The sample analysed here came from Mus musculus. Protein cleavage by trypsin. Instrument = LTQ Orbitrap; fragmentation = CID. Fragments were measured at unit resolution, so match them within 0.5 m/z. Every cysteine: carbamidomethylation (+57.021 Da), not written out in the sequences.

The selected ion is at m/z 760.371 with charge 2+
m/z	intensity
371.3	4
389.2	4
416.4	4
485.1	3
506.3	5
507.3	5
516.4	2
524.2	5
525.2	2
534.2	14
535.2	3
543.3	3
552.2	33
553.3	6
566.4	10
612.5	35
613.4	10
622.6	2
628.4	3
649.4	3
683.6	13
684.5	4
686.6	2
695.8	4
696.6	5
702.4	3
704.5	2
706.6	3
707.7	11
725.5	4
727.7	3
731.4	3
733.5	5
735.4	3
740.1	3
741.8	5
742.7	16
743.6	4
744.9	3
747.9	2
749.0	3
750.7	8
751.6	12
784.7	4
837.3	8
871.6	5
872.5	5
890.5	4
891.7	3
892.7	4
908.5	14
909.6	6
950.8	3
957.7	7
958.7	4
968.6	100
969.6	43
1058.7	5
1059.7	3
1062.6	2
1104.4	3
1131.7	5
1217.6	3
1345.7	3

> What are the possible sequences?
SGEDYPSTAPVIQR [99%]

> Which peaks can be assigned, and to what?
416.4: y3; 612.5: y5; 683.6: y6; 784.7: y7; 871.6: y8; 968.6: y9; 1131.7: y10; 566.4: y10^2; 389.2: b4; 552.2: b5; 649.4: b6; 837.3: b8; 908.5: b9; 1217.6: b12; 1345.7: b13; 371.3: b4-18; 534.2: b5-18; 890.5: b9-18; 524.2: a5; 751.6: p-18^2; 535.2: b5-18 M+1; 553.3: b5 M+1; 613.4: y5 M+1; 684.5: y6 M+1; 909.6: b9 M+1; 969.6: y9 M+1

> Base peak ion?
The peak at m/z 968.6 is the ion y9, which here means the last 9 residues (PSTAPVIQR), charge 1+.

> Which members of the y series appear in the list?
y3, y5, y6, y7, y8, y9 and y10.